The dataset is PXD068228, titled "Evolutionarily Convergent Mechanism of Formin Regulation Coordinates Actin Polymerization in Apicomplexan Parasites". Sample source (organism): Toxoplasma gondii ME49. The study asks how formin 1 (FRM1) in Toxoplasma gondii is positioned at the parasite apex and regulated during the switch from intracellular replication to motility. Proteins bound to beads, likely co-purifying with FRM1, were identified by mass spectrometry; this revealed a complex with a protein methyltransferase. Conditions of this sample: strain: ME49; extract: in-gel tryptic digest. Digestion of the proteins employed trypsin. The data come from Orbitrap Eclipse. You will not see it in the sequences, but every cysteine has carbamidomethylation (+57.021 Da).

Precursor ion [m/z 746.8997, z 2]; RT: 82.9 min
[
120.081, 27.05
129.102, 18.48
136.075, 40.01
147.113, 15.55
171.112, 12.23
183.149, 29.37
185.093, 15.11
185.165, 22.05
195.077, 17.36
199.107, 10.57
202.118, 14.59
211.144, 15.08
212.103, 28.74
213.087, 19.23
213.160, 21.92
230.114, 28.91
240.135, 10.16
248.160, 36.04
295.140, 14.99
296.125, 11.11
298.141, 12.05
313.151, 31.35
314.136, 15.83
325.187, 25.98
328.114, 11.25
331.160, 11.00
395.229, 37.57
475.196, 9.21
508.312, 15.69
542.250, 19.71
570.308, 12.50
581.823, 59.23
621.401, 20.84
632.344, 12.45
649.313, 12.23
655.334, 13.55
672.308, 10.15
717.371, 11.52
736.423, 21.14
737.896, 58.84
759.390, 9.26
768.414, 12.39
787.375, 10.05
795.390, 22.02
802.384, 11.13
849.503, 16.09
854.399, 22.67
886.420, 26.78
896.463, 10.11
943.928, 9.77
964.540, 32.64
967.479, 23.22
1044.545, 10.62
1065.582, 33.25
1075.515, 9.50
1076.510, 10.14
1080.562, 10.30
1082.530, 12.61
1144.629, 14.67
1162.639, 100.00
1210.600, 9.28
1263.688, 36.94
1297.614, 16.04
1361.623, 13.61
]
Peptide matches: {"QTTPTDIDLIFTK": "99%"}
PTMs: none | Theoretical neutral mass: 1491.7821 Da | Bonds covered: 11 of 12 | Species: Toxoplasma gondii | Order not shown by the fragments: Q1-T2
Ion assignments:
- y10, 1162.639
- y10^2, 581.823
- precursor-H2O^2, 737.896
- y3, 395.229
- y11, 1263.688
- y2, 248.160
- y9, 1065.582
- y8, 964.540
- b3-H2O, 313.151
- b2, 230.114
- b2-H2O, 212.103
- immonium F, 120.081
- b9-H2O, 967.479
- b8-H2O, 854.399
- y6, 736.423
- y5, 621.401
- b2-NH3, 213.087
- y1-H2O, 129.102
- y7, 849.503
- b3-NH3, 314.136
- y4, 508.312
- y1, 147.113
- y10-H2O, 1144.629
- a2, 202.118
- y11^2, 632.344
- internal TP-CO, 171.112
- b3, 331.160
- internal TP, 199.107
- b10-H2O, 1080.562